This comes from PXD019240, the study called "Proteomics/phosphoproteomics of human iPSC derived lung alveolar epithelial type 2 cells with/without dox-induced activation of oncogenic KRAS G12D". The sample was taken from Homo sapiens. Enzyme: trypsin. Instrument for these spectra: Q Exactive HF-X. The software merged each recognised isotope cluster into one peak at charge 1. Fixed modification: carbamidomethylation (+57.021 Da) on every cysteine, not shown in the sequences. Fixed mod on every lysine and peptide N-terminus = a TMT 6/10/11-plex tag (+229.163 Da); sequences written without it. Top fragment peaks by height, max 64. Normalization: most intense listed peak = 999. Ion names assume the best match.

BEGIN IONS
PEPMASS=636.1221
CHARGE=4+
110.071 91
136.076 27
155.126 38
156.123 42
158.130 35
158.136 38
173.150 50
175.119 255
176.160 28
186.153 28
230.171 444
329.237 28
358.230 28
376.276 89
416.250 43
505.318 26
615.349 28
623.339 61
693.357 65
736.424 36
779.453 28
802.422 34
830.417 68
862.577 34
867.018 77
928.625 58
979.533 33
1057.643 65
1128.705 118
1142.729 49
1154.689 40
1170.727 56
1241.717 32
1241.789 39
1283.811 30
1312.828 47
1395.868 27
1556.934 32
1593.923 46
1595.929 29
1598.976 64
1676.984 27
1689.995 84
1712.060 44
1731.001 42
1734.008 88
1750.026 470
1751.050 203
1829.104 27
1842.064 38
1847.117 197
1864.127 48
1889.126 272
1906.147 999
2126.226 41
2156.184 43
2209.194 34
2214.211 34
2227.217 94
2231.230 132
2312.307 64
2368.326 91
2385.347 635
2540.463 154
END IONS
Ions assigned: 110.071: imm. H; 136.076: imm. Y; 230.171: cleaved tag; 376.276: y1; 416.250: b1; 505.318: y2; 693.357: b3; 802.422: a4; 830.417: b4; 862.577: y3; 1154.689: y5; 1241.717: y6; 1598.976: y7; 1712.060: y8; 2126.226: y11
Rank 1: WYNHIKSYEKEK
Probability: 0.90
Modifications: only the fixed ones
Molecular formula: C108[13C]16H189N23[15N]4O29
Matched intensity: 18%
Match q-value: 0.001
Organism: Homo sapiens
Residues whose order the peaks leave open: Y2-N3, Y8-E9